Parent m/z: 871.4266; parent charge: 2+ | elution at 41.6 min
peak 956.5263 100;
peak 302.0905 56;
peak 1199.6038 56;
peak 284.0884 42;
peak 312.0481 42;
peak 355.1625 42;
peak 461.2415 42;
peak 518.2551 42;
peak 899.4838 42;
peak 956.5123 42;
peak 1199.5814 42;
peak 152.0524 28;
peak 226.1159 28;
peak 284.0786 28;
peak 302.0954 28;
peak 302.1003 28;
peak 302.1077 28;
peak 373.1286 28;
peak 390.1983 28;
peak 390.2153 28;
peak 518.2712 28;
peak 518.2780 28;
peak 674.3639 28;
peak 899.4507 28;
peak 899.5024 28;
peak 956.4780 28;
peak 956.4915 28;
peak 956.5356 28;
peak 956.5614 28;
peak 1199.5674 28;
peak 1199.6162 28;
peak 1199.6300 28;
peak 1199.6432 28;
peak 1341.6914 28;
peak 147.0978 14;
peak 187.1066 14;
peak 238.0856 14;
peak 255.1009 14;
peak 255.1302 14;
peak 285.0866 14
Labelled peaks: 390.1983 y4, 461.2415 y5, 518.2551 y6, 899.4507 y11, 956.4780 y12, 1199.5674 y15, 302.1003 b3, 284.0884 b3-18
Assignment: EGDVAAGGEGPGAGVGAGGEK, strong
Modifications: none
Error: +27.1 ppm
Cleavages seen: 7 of 20
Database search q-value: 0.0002
From protein: PWI domain-containing protein (CHLRE_16g678050v5, A0A2K3CV89)
Precursor neutral mass: 1740.839 Da
Order not fixed by the main ion series: E1-D3, V4-A6, G7-E9, P11-V15, G18-K21

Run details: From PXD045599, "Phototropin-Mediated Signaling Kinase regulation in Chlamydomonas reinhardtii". Organism: Chlamydomonas reinhardtii. The peptides result from digestion with trypsin. Tandem mass spectra were obtained on TripleTOF 5600.